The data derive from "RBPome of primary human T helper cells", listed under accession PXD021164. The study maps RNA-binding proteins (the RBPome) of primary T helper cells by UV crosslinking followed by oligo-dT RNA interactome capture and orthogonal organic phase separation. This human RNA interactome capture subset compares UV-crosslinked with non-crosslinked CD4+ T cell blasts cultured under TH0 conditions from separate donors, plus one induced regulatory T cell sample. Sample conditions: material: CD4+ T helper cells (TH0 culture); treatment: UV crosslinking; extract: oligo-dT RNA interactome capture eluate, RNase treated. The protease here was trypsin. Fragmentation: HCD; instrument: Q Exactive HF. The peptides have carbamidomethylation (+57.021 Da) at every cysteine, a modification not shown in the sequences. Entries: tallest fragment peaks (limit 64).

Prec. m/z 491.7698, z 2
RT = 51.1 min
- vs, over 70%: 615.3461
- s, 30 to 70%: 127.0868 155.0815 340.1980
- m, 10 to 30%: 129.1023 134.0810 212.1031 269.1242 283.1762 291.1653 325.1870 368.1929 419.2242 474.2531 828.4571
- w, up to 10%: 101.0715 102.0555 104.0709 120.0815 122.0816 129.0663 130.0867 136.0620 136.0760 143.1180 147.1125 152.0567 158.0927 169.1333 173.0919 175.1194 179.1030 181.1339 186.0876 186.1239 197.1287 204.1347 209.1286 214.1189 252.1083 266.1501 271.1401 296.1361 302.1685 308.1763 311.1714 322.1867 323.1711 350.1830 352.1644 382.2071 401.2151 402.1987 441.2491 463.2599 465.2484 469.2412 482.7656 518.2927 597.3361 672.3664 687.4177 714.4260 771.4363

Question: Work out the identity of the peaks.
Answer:
y_1 147.11
y_3 291.17
y_4 419.22
y_5 518.29
y_6 615.35
y_6++ 308.18
y_8 771.44
y_9 828.46
y_10++ 463.26
b_2 155.08
b_3 212.10
b_4 269.12
b_5 368.19
b_6 465.25
y_1-H2O 129.10
y_1-NH3 130.09
y_4-H2O 401.22
y_4-NH3 402.20
y_6-H2O 597.34
b_5-H2O 350.18
a_2 127.09
a_5 340.20
p-H2O++ 482.77
internal QG-CO 158.09
internal VP-CO 169.13
internal QG 186.09
internal VP 197.13
internal GGV 214.12
internal PGGV 311.17
internal PVQ 325.19
internal PVQG 382.21
internal PVQGS 469.24
imm. Q 101.07

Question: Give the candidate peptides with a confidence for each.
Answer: GPGGVPVQGSK
Match probability: 98%

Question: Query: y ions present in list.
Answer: y1, y3, y4, y5, y6, y8, y9 and y10.

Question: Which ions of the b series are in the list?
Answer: b2, b3, b4, b5 and b6.

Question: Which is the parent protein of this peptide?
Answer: Y-box-binding protein 1 (YBX1, P67809), residues 127 to 137.